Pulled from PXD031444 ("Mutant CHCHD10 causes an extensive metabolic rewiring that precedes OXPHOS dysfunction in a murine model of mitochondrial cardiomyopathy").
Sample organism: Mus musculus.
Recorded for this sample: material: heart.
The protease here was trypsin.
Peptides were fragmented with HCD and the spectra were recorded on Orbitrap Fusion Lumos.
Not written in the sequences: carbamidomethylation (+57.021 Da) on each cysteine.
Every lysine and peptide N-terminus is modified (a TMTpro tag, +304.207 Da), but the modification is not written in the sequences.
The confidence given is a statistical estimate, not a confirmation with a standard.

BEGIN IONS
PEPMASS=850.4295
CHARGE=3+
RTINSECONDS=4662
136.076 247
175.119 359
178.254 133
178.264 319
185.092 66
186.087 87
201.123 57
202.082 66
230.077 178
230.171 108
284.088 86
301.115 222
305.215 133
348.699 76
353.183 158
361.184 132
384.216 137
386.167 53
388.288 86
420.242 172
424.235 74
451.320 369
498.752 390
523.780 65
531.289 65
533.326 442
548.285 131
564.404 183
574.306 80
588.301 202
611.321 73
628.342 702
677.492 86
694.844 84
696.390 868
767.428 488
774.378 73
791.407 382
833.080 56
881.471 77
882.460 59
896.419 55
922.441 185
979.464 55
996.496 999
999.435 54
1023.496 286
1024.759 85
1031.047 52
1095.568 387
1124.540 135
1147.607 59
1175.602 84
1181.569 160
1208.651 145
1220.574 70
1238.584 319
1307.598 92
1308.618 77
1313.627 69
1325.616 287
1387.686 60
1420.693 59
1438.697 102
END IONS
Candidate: DLYANN[Deamidated]VLSGGTTM[Oxidation]YPGIADR
Confidence in the match: 75%
Other contenders: DLYAN[Deamidated]NVLSGGTTM[Oxidation]YPGIADR (confidence 10%)
Localization is not certain.
Precursor neutral mass: 2548.267 Da
Labelled peaks, assuming the first:
175.119 → y1+
361.184 → y3+
531.289 → y5+
628.342 → y6+
791.407 → y7+
420.242 → b1+
533.326 → b2+
696.390 → b3+
767.428 → b4+
881.471 → b5+
996.496 → b6+
1095.568 → b7+
1208.651 → b8+
611.321 → y6-NH3+
774.378 → y7-NH3+
979.464 → b6-NH3+
186.087 → internal AN
201.123 → internal LS
202.082 → internal SGG
230.077 → internal NN[Deamidated]
301.115 → internal ANN[Deamidated]
136.076 → immonium Y
305.215 → intact tag